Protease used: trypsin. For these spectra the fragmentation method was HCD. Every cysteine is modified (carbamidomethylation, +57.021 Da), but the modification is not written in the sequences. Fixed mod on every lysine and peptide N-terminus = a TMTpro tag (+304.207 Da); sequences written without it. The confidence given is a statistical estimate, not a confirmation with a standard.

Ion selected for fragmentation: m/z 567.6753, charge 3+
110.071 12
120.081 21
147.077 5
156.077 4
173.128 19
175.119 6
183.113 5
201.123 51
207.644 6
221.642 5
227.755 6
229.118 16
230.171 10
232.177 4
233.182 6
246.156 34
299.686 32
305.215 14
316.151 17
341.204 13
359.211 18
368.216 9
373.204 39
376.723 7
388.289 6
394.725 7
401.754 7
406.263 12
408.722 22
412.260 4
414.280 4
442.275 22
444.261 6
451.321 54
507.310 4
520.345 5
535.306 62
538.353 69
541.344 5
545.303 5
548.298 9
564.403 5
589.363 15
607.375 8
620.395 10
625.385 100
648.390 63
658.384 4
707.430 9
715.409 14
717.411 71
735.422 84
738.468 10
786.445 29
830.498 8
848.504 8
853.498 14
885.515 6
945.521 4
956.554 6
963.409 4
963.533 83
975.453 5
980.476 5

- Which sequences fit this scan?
  TELSIDISSK (90%)

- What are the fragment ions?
  y1 (451.32); y2 (538.35); y3 (625.39); y4 (738.47); y5 (853.50); b1 (406.26); b2 (535.31); b3 (648.39); b4 (735.42); b5 (848.50); b6 (963.53); y2-H2O (520.35); y3-H2O (607.38); b4-H2O (717.41); b5-H2O (830.50); b6-H2O (945.52); a2 (507.31); a3 (620.40); a4 (707.43); LS-CO internal (173.13); LS-H2O internal (183.11); LS internal (201.12); ID internal (229.12); SID internal (316.15); intact tag (305.22)

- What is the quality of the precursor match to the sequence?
  Calculation gives m/z 567.6690, hence an error of +11.0 ppm.

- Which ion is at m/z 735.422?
  Ion b4 is the peak at m/z 735.422: the first 4 residues (TELS), charge 1+.